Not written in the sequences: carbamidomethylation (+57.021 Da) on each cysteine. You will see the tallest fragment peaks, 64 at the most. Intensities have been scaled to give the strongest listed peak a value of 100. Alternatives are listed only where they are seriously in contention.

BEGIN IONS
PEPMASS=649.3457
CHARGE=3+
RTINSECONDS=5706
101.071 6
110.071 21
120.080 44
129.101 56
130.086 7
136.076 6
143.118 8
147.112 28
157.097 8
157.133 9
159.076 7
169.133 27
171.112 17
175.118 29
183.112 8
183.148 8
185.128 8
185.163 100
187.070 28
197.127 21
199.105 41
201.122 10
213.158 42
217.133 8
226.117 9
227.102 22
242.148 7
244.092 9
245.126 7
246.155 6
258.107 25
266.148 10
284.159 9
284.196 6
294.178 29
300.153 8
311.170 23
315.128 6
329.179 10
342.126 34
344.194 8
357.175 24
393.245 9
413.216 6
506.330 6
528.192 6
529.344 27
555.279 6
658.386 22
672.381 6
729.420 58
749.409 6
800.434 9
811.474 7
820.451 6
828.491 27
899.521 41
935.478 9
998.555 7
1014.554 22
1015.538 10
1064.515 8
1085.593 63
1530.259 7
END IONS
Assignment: FPVSIGALPEDADQLVFK - 0.99
Chemical formula: C91H140N20O27
Monoisotopic mass: 1945.0197 Da
Precursor error: -2.3 ppm
Taxon: Streptomyces coelicolor
Neutral mass: 1945.015 Da
Order taken from the database: F1-P2, S4-P9, D13-Q14
Assigned peaks:
* 101.071 = immonium Q
* 120.080 = immonium F
* 129.101 = y1-H2O
* 130.086 = y1-NH3
* 147.112 = y1
* 197.127 = y3^2+
* 217.133 = a2
* 245.126 = b2
* 294.178 = y2
* 344.194 = b3
* 393.245 = y3
* 413.216 = b4-H2O
* 506.330 = y4
* 749.409 = y6
* 820.451 = y7
* 935.478 = y8
* 1064.515 = y9
Probably co-isolated: VIADAVAEGLIAR/2 at m/z 649.37, with y1 175.118, b2 213.158, y2 246.155, b3 284.196, y5 529.344, y6 658.386, y7 729.420, y8 828.491, y9 899.521, y10 1014.554, y11 1085.593

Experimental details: The biological material was derived from Streptomyces coelicolor A3(2). The sample: strain: A3(2); material: 70S ribosome fraction; genotype: wild type; treatment: untreated. The protease here was trypsin. Recorded with HCD fragmentation (instrument: Q Exactive).